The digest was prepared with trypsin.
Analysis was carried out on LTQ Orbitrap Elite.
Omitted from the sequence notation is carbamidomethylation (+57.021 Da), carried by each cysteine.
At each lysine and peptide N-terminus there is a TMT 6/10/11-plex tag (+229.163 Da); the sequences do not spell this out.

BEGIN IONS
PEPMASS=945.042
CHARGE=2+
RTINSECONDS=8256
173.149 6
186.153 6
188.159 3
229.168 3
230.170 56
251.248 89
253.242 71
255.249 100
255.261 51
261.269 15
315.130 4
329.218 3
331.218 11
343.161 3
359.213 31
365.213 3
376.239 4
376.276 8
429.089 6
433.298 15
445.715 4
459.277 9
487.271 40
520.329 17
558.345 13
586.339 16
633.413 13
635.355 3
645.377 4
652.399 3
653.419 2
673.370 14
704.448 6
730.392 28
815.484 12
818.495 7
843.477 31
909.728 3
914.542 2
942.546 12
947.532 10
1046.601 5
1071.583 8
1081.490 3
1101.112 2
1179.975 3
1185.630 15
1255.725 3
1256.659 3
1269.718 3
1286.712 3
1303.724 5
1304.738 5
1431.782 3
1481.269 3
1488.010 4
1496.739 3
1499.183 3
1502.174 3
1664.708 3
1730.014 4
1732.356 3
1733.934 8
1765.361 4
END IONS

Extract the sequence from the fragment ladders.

The precursor has m/z 945.042 and charge 2+, which gives a neutral mass of 1888.069 Da.

y ions: C-terminus first, starting mass water plus a proton (19.018):
y1 376.276: +357.258 = K(+229.16)
y2 433.298: +57.022 = G
y3 520.329: +87.031 = S
y4 633.413: +113.084 = L/I
y5 704.448: +71.035 = A
y6 818.495: +114.047 = N
y7 947.532: +129.037 = E
y8 1046.601: +99.069 = V
Subtracting the last y ion from MH+: 842.48 = a stretch that the mass alone does not identify

We read the b series from the N-terminus, starting from a proton (1.007):
b1 359.213: +358.206 = E with the terminal +229.16
b2 487.271: +128.058 = Q
b3 586.339: +99.068 = V
b4 673.370: +87.031 = S
b5 730.392: +57.022 = G
b6 843.477: +113.085 = L/I
b7 942.546: +99.069 = V
b8 1071.583: +129.037 = E
b9 1185.630: +114.047 = N
b10 1256.659: +71.029 = A

The peptide in the match is EQVSGLVENALSGK, at 1888.067 Da by calculation. The steps do not tell L from I, so the letters chosen there are not shown by the ladders.

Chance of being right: 0.99
Ion assignments: 376.276 (y1) | 433.298 (y2) | 520.329 (y3) | 633.413 (y4) | 704.448 (y5) | 818.495 (y6) | 947.532 (y7) | 1046.601 (y8) | 359.213 (b1) | 487.271 (b2) | 586.339 (b3) | 673.370 (b4) | 730.392 (b5) | 843.477 (b6) | 942.546 (b7) | 1071.583 (b8) | 1185.630 (b9) | 1256.659 (b10) | 1286.712 (y11-NH3) | 331.218 (a1) | 459.277 (a2) | 558.345 (a3) | 645.377 (a4) | 815.484 (a6) | 315.130 (int. ENA) | 343.161 (int. VEN) | 230.170 (intact tag)